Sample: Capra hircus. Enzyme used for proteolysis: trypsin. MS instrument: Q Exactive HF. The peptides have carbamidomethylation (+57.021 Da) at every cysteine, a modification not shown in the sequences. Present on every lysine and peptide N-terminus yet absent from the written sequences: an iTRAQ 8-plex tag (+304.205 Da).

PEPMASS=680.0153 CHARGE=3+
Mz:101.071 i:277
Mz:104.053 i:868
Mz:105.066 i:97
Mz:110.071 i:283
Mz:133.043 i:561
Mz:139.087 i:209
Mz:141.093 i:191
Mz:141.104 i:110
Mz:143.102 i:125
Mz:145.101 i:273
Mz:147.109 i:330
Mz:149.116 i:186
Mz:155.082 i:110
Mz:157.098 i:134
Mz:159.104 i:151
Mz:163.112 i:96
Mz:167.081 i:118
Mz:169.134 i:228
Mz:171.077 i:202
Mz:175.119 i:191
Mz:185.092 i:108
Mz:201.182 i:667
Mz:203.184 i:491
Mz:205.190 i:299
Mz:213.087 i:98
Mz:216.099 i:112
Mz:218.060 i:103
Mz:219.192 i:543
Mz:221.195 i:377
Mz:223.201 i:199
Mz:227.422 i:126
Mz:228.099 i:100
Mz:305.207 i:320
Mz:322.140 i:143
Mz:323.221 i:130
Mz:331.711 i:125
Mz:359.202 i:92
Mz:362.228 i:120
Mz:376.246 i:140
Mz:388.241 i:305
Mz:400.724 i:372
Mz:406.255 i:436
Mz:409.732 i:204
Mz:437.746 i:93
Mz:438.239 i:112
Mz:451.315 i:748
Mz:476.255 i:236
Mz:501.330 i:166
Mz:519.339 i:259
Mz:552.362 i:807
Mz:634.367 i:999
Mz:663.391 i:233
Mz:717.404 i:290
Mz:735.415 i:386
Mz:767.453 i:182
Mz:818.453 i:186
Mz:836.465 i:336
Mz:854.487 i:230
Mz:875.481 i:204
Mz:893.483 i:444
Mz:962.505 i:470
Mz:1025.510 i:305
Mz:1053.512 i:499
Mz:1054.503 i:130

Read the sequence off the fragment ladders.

The precursor sits at m/z 680.0153 with charge 3+, so the neutral mass is 2037.024 Da.

Reading the y ions from the C-terminus, with water plus a proton (19.018) as the start:
y1 451.315: +432.297 = K(+304.21)
y2 552.362: +101.047 = T
y4 767.453: +215.091 = a gap that may be N + T, or Q + S (this step gives no order)
y5 854.487: +87.034 = S
MH+ exceeds the last y ion by 1183.54, corresponding to a gap, not read here

Stepping through the b ions from the N-terminus, beginning from a proton (1.007):
b1 406.255: +405.248 = T with the terminal +304.21
b2 519.339: +113.084 = L/I
b3 634.367: +115.028 = D
b4 735.415: +101.048 = T
b5 836.465: +101.050 = T
b6 893.483: +57.018 = G
b7 1053.512: +160.029 = C(+57.02)

Given the precursor mass, the b ion at 1053.512 and the y ion at 854.487 break bonds that are 131.04 apart: M

These singly charged ions give only part of the sequence: TLDTTGCMS[215.091 Da]TK. Mass does not tell L from I, so L stands for either.

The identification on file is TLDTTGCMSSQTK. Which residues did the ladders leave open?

SQ weighs 215.091, for the gap of 215.091.
The whole peptide comes to 2037.033 Da, against 2037.024 measured.

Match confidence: very strong
Fragment assignments:
imm(Q)	101.071
imm(M)	104.053
imm(C(cam))	133.043
int(GC)	218.060
y3-H2O(2+)	331.711
b1	406.255
y1	451.315
b2-H2O	501.330
b2	519.339
y2	552.362
b3	634.367
y3-NH3	663.391
b4-H2O	717.404
b4	735.415
y4	767.453
b5-H2O	818.453
b5	836.465
y5	854.487
b6	893.483
b7	1053.512